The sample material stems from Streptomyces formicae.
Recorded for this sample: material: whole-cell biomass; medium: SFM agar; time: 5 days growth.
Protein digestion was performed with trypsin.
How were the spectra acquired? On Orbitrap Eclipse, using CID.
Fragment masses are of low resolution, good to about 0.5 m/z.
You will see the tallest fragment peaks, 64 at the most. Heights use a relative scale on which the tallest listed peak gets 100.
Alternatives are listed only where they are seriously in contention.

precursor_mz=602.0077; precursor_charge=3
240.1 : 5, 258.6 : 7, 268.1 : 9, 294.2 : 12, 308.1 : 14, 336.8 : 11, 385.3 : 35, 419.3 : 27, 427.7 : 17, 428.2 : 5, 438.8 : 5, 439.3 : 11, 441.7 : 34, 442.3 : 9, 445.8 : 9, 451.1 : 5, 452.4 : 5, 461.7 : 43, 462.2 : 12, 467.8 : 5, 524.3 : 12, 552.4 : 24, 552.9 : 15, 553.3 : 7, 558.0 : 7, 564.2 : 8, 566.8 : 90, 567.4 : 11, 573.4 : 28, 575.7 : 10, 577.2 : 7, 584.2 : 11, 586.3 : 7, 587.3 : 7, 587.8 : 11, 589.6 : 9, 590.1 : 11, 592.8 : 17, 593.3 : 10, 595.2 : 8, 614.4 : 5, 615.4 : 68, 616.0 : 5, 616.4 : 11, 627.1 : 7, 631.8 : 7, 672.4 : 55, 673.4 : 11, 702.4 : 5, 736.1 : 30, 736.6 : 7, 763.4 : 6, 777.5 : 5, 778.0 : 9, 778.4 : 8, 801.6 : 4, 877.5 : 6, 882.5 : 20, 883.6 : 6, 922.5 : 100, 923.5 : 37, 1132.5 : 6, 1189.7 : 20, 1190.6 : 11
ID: [TMTpro]-NPVGPLPSTIYWR
Estimated confidence: 90%
Modified residues: a TMTpro tag on the N-terminus
Elemental formula: C79[13C]7H131N19[15N]2O21
Monoisotopic mass: 1803.0004 Da
Precursor mass error: +0.5 ppm
Share of listed intensity explained: 58%
Bonds covered: 6 of 12
Species: Streptomyces formicae
Stretches of unproven order: P2-V3, P7-I10, Y11-R13
What each peak is:
922.5: y(7)
566.8: y(9)++
615.4: b(3)
672.4: b(4)
461.7: y(7)++
923.5: y(7) 13C
385.3: b(5)++
441.7: b(6)++
419.3: b(1)
1189.7: y(10)
882.5: b(6)
524.3: y(3)
336.8: b(4)++
673.4: b(4) 13C
1190.6: y(10) 13C
595.2: y(10)++
586.3: y(10)-H2O++
1132.5: y(9)
883.6: b(6) 13C